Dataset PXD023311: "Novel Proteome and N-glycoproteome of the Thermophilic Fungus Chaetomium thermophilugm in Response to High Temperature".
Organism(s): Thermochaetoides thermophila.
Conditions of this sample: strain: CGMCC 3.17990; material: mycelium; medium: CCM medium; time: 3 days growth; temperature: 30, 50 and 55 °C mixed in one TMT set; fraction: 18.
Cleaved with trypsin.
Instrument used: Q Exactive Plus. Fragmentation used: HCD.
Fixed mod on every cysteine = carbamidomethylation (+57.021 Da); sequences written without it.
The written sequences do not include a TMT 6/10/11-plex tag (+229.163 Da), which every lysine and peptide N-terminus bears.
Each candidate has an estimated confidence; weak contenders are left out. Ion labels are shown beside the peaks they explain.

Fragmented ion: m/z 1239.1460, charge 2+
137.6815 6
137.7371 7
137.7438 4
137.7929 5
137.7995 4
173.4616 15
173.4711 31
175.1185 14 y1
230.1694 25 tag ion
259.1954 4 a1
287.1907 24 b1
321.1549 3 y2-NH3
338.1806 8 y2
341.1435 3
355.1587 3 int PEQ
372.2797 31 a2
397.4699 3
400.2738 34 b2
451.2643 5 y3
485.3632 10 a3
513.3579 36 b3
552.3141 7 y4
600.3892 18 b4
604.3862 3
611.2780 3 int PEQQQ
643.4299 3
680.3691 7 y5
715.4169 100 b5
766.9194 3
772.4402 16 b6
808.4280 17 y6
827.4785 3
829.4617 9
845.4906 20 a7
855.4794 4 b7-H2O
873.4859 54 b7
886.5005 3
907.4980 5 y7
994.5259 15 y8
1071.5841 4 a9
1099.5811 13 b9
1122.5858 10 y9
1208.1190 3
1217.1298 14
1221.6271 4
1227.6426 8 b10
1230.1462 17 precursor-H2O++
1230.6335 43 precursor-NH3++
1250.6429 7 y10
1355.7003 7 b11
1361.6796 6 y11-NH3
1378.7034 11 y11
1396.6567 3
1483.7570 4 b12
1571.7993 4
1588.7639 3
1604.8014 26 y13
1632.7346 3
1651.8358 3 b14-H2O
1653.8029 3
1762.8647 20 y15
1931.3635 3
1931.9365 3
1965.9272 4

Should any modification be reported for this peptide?
Modifications to report: none.

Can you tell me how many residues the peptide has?
20 residues in total.

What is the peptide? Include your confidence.
GILSDGTPEQQQSVQQTLYR
P(correct): 99%